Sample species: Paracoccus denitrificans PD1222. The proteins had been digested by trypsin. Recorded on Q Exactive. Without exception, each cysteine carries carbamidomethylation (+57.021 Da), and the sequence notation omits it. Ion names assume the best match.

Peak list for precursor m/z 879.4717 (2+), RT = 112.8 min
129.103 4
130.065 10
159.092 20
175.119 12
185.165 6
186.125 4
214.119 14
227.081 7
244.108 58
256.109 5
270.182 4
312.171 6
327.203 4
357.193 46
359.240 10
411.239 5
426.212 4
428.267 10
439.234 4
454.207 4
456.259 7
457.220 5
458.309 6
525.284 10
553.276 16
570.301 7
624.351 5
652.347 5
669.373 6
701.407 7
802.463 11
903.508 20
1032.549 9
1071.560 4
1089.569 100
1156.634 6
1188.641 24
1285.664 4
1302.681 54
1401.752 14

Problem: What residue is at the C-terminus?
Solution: The residue is arginine (R).

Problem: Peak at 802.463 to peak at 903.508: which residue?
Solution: Difference 101.045, in line with threonine (T) (residue mass 101.048).

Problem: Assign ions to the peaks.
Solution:
y1 +R	175.119
y3 +AL	359.240
y4 +V	458.309
y6 +GW	701.407
y7 +T	802.463
y8 +T	903.508
y9 +E	1032.549
y10 +G	1089.569
y11 +V	1188.641
y12 +N	1302.681
y13 +V	1401.752
b2 +WG	244.108
b3 +L	357.193
b4 +V	456.259
b5 +N	570.301
b6 +V	669.373
y10-H2O	1071.560
y12-NH3	1285.664
b5-NH3	553.276
b6-NH3	652.347
a4	428.267
internal-VN-CO	186.125
internal-VN	214.119
internal-GLV	270.182
internal-LVN	327.203
imm(W)	159.092

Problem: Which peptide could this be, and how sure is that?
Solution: WGLVNVGETTGWVALR
Est. probability: 0.99

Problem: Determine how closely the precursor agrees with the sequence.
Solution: Computed m/z 879.4703, giving +1.6 ppm error.

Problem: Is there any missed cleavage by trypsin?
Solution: No.

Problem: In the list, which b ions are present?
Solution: b2, b3, b4, b5 and b6.